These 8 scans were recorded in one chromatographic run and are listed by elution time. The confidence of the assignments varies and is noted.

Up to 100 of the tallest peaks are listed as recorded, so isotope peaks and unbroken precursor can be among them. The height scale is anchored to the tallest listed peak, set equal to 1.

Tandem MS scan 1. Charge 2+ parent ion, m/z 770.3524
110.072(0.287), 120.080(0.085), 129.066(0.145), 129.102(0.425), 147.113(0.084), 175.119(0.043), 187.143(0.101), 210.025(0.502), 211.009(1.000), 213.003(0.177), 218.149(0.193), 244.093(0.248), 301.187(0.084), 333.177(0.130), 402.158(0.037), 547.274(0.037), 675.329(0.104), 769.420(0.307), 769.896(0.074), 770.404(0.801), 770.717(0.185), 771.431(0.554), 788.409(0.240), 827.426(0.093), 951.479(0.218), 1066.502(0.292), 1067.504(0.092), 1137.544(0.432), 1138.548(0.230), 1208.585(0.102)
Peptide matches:
#1 GADSAADYLQDVDAK isolated at M+1 - 99%
Labelled peaks: 129.066 -> b2, 129.102 -> y1-H2O, 147.113 -> y1, 218.149 -> y2, 244.093 -> b3, 333.177 -> y3, 402.158 -> b5, 547.274 -> y5, 675.329 -> y6, 788.409 -> y7, 951.479 -> y8, 1066.502 -> y9, 1067.504 -> y9 M+1, 1137.544 -> y10, 1138.548 -> y10 M+1, 1208.585 -> y11

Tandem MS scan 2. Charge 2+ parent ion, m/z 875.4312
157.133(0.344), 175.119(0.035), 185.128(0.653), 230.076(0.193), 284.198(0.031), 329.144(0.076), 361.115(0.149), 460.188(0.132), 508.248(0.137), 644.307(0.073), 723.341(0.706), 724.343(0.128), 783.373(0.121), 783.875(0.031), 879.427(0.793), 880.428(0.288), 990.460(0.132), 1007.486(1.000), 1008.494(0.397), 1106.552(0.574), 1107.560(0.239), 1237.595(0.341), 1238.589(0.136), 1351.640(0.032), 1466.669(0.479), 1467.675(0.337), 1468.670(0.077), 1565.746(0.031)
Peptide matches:
#1 ALVN[Deamidated]NMVQGVSQGFER - 90%
#2 ALVNN[Deamidated]MVQGVSQGFER - 10%
Positional isomers that this scan does not fully resolve.
Labelled peaks (first sequence): 157.133 -> a2, 175.119 -> y1, 185.128 -> b2, 230.076 -> int N[Deamidated]N, 284.198 -> b3, 329.144 -> int VN[Deamidated]N, 361.115 -> int N[Deamidated]NM, 460.188 -> int VN[Deamidated]NM, 508.248 -> y4, 644.307 -> b6, 723.341 -> y6, 724.343 -> y6 M+1, 783.373 -> y14^2, 783.875 -> y14^2 M+1, 879.427 -> y8, 880.428 -> y8 M+1, 990.460 -> y9-NH3, 1007.486 -> y9, 1008.494 -> y9 M+1, 1106.552 -> y10, 1107.560 -> y10 M+1, 1237.595 -> y11, 1238.589 -> y11 M+1, 1351.640 -> y12, 1466.669 -> y13, 1467.675 -> y13 M+1, 1468.670 -> y13 M+2, 1565.746 -> y14

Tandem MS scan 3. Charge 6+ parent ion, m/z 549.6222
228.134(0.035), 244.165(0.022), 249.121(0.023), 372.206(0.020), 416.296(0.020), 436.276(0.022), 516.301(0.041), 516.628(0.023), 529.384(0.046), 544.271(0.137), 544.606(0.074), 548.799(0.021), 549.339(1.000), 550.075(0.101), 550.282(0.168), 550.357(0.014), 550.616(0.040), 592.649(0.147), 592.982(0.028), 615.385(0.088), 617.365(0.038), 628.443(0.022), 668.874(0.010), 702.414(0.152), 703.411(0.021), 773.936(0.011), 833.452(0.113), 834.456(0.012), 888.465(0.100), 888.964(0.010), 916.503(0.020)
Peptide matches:
#1 ESAPAQFEVNLHHVADPLKAC[Carbamidomethyl]DYAVLLKR isolated at M+1 - 60%
#2 ESAPAQFEVNLHHVADPIKAC[Carbamidomethyl]DYAVLLKR isolated at M+1 - 25%
#3 anything else - 15%
I/L variants: identical fragment masses.
Labelled peaks (first sequence): 416.296 -> y3, 516.301 -> y13^3, 529.384 -> y4, 544.271 -> b15^3, 544.606 -> b15^3 M+1, 628.443 -> y5, 668.874 -> y11^2, 773.936 -> y13^2, 916.503 -> y16^2

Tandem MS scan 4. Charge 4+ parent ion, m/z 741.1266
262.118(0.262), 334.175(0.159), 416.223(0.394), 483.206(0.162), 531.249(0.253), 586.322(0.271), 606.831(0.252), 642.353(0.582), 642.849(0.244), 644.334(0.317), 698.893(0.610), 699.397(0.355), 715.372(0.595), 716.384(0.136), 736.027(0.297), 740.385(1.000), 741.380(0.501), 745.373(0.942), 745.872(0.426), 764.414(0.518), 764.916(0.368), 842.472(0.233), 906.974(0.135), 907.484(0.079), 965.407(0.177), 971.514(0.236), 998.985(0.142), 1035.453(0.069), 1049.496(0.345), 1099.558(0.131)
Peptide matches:
#1 FNWQSKDEIGEVMLAIQEGAKPEAAAK isolated at M+1 - 90%
Labelled peaks: 262.118 -> b2, 586.322 -> y6, 606.831 -> y12^2, 642.353 -> y13^2, 642.849 -> y13^2 M+1, 698.893 -> y14^2, 699.397 -> y14^2 M+1, 764.414 -> y15^2, 764.916 -> y15^2 M+1, 842.472 -> y9, 906.974 -> y18^2, 907.484 -> y18^2 M+1, 971.514 -> y10, 1035.453 -> b8, 1099.558 -> y11

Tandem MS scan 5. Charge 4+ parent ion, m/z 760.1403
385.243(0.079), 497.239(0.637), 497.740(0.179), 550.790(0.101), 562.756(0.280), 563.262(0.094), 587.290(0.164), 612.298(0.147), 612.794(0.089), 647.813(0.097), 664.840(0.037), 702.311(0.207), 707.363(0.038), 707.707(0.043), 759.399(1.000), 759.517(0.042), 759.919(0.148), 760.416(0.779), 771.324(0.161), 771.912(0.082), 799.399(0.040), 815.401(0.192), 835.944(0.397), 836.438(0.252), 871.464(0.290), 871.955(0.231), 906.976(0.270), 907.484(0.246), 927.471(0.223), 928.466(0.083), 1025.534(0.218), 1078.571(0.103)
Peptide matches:
#1 DEALRHAEAMVAAGATLIDIGGESTRPGAR isolated at M+2 - 90%
Labelled peaks: 497.239 -> b9^2, 497.740 -> b9^2 M+1, 550.790 -> y11^2, 562.756 -> b10^2, 563.262 -> b10^2 M+1, 612.298 -> b11^2, 612.794 -> b11^2 M+1, 647.813 -> b12^2, 664.840 -> y13^2, 771.912 -> y15^2, 835.944 -> y17^2, 871.464 -> y18^2, 906.976 -> y19^2, 907.484 -> y19^2 M+1

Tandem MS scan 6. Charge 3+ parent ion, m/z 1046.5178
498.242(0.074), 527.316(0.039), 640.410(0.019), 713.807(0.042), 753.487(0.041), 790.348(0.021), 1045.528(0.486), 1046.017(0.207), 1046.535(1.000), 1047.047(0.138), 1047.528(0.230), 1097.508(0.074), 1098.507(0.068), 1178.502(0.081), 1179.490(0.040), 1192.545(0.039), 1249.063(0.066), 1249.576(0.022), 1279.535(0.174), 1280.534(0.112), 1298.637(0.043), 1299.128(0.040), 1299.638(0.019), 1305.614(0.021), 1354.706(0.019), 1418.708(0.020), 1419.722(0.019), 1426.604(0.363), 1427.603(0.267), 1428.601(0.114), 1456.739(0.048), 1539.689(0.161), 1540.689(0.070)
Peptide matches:
#1 AKVEVLLEQTGADELIFTC[Carbamidomethyl]DLYEHADR isolated at M+2 - 85%
#2 AKVEVLLEQ[Deamidated]TGADELIFTC[Carbamidomethyl]DLYEHADR isolated at M+1 - 5%
Deamidation and a 13C precursor both add about 1 Da.
Labelled peaks (first sequence): 498.242 -> y4, 527.316 -> b5, 713.807 -> y11^2, 753.487 -> b7, 790.348 -> y6, 1279.535 -> y10, 1280.534 -> y10 M+1, 1426.604 -> y11, 1427.603 -> y11 M+1, 1428.601 -> y11 M+2, 1539.689 -> y12, 1540.689 -> y12 M+1

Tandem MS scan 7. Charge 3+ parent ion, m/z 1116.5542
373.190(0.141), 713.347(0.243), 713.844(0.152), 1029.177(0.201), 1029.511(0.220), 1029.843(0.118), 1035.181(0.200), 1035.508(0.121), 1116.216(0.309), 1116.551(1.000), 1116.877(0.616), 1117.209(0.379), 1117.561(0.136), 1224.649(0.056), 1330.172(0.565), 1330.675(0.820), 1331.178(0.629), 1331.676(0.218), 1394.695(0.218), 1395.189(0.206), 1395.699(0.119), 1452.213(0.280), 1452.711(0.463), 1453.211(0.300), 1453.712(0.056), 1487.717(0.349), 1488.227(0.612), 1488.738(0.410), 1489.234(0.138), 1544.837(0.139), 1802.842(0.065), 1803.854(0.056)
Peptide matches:
#1 MLQADEPDTFVLATNRTETVRDFVTMAFK isolated at M+1 - 60%
#2 anything else - 40%
Labelled peaks: 373.190 -> b3, 713.347 -> y12-H2O^2, 713.844 -> y12-H2O^2 M+1, 1116.216 -> precursor^3, 1116.551 -> precursor^3 M+1, 1116.877 -> precursor^3 M+2, 1117.209 -> precursor^3 M+3, 1330.172 -> y23^2, 1330.675 -> y23^2 M+1, 1331.178 -> y23^2 M+2, 1331.676 -> y23^2 M+3, 1394.695 -> y24^2, 1395.189 -> y24^2 M+1, 1395.699 -> y24^2 M+2, 1452.213 -> y25^2, 1452.711 -> y25^2 M+1, 1453.211 -> y25^2 M+2, 1453.712 -> y25^2 M+3, 1487.717 -> y26^2, 1488.227 -> y26^2 M+1, 1488.738 -> y26^2 M+2, 1489.234 -> y26^2 M+3, 1802.842 -> b16, 1803.854 -> b16 M+1

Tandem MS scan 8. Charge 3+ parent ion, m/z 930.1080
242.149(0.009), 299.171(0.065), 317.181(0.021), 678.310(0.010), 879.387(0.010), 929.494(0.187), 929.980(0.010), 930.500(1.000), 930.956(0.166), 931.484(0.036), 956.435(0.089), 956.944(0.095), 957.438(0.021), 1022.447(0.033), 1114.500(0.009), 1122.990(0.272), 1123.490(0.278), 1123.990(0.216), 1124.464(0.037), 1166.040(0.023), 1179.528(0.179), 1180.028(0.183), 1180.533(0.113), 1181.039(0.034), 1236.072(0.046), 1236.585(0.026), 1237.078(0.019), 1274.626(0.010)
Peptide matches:
#1 RIFEDILAQEEEHADDMSDLLQGL isolated at M+1 - 60%
#2 anything else - 40%
Labelled peaks: 242.149 -> int LQ, 299.171 -> y3-H2O, 317.181 -> y3, 956.435 -> b16^2, 956.944 -> b16^2 M+1, 957.438 -> b16^2 M+2, 1122.990 -> b19^2, 1123.490 -> b19^2 M+1, 1123.990 -> b19^2 M+2, 1179.528 -> b20^2, 1180.028 -> b20^2 M+1, 1180.533 -> b20^2 M+2, 1181.039 -> b20^2 M+3, 1236.072 -> b21^2

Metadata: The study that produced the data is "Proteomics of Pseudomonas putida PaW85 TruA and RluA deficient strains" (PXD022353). The origin of the sample is Pseudomonas putida KT2440. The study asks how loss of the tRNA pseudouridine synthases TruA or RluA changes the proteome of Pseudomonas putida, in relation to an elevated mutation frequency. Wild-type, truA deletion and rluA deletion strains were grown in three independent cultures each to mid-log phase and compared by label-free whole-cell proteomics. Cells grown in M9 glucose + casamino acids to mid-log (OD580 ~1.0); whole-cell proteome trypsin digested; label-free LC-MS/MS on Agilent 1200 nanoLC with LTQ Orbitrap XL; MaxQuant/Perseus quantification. Recorded for this sample: strain: PaW85 (KT2440 isogenic); material: whole cells; genotype: wild type; medium: M9 glucose + casamino acids; time: mid-log phase. Proteins were proteolysed with trypsin. The measurements were made on LTQ Orbitrap XL.